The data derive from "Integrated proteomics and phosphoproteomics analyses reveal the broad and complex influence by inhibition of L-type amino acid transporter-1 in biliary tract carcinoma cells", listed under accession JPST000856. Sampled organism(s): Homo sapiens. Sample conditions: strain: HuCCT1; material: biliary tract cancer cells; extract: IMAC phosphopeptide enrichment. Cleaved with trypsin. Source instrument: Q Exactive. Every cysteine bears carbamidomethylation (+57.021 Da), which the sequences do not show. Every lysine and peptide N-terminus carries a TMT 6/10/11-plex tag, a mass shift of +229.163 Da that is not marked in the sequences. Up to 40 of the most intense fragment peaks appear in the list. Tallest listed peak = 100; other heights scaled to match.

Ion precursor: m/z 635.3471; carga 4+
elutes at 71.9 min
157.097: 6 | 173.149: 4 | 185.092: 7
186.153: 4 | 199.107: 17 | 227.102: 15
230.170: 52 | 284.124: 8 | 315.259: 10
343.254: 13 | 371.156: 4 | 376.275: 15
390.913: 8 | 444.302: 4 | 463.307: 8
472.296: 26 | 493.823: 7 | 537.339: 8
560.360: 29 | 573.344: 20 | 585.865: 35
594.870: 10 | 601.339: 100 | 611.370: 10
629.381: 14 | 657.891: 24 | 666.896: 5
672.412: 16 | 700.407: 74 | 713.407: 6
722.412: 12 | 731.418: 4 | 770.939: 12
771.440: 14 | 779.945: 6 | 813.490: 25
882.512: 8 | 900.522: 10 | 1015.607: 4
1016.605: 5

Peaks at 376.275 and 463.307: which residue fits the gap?
Gap: 87.032 | Match: serine (S) | Residue mass: 87.032

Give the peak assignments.
376.28  y1 +K
463.31  y2 +S
560.36  y3 +P
343.25  b1 +I
472.30  b2 +E
601.34  b3 +E
700.41  b4 +V
813.49  b5 +L
900.52  b6 +S
629.38  y4-H3PO4
493.82  y5-H3PO4 2+
537.34  y6-H3PO4 2+
585.87  y7-H3PO4 2+
657.89  y9-H3PO4 2+
722.41  y10-H3PO4 2+
770.94  y11-H3PO4 2+
882.51  b6-H2O
315.26  a1
444.30  a2
573.34  a3
672.41  a4
157.10  SP-CO internal
185.09  SP internal
199.11  PE-CO internal
227.10  PE internal
284.12  PEG internal
371.16  SPEG internal
230.17  tag ion
771.44  y11-H3PO4 2+ 13C

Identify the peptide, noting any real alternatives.
IEEVLSPEGSPSKS(+79.97)PSK
Confidence: 98%

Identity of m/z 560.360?
That's y3 at m/z 560.360, in other words the last 3 residues (PSK), charge 1+.

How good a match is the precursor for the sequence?
Calculated m/z 635.3472 implies an error of -0.2 ppm.

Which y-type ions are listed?
y1, y2 and y3.